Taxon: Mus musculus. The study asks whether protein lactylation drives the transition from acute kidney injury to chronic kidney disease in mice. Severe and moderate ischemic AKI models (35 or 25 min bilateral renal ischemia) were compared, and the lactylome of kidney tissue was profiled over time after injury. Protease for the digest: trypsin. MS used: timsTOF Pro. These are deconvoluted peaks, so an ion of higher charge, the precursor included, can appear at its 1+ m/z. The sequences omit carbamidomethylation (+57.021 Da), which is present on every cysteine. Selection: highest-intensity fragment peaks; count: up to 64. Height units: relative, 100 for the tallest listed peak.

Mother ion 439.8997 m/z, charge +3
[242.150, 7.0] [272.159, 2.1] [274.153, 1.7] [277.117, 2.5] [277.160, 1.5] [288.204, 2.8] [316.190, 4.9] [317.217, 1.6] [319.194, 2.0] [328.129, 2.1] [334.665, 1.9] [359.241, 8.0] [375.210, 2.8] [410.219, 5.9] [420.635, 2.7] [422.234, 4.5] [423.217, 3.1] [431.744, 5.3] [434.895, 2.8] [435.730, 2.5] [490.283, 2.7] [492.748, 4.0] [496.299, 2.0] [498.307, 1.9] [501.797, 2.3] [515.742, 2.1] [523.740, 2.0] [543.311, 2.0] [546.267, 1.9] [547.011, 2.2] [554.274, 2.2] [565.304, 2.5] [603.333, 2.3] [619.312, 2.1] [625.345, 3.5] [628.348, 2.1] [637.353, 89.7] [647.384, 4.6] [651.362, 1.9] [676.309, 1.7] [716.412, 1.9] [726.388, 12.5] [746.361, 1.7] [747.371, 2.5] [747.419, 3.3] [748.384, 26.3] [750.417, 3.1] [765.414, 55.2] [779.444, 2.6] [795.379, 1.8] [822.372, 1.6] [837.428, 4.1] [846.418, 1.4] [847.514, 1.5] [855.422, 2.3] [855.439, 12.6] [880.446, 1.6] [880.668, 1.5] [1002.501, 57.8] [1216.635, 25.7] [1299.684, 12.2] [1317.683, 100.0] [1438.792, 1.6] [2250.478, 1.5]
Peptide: TK[+86.0368]FETEHALR [90%]
Modifications: hydroxyisobutyrylation on K2 | Theoretical neutral mass: 1316.6725 Da | Explained intensity: 45% | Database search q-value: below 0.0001 | From protein: Keratin, type I cytoskeletal 19 (Krt19, P19001) | Neutral mass: 1316.677 Da
What each peak is: 288.204 = y2, 316.190 = b2, 359.241 = y3, 492.748 = y8-18^2, 496.299 = y4, 515.742 = b8^2, 625.345 = y5, 676.309 = b5-17, 726.388 = y6, 837.428 = y7-18, 855.439 = y7, 1002.501 = y8, 1216.635 = y9, 1317.683 = precursor